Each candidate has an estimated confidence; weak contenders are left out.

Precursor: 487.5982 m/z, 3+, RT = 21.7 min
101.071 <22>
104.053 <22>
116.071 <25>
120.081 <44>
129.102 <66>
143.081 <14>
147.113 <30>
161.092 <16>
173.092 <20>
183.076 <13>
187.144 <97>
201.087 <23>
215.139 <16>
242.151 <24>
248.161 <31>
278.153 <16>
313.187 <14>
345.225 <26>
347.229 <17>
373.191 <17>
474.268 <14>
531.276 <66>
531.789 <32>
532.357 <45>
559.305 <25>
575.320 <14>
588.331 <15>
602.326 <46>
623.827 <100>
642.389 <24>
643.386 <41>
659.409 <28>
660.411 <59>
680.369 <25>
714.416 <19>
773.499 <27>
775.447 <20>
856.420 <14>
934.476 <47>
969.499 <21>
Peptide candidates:
1. TLEGREISPSLMK (confidence 99%)
Modifications: none; Molecular formula: C62H109N17O21S; Precursor error: +1.6 ppm; Backbone bonds with an ion: 6 of 12; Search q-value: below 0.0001; From protein: Carbohydrate-selective porin OprB (Amuc_2127, B2UPQ8); Organism: Akkermansia muciniphila; Neutral mass: 1459.773 Da; Residues whose order the peaks leave open: G4-S8, P9-L11
Annotation: 147.113 = y1, 278.153 = y2, 575.320 = y5, 559.305 = y10(2+), 623.827 = y11(2+), 680.369 = y12(2+), 215.139 = b2, 129.102 = y1-18, 187.144 = a2, 104.053 = M immonium
Another precursor seems to contribute: STVLKGGAFAGEGIR/3 at m/z 488.27, with 345.225 = y3, 474.268 = y4, 602.326 = y6, 714.416 = b8, 934.476 = y10

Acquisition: The sample under study is from Akkermansia muciniphila ATCC BAA-835. Recorded for this sample: strain: MucT (ATCC BAA-835); material: cells; medium: basal medium; treatment: vehicle control; time: 21 h. Proteins were subjected to digestion with trypsin. Which instrument and fragmentation? Orbitrap Exploris 480 and HCD.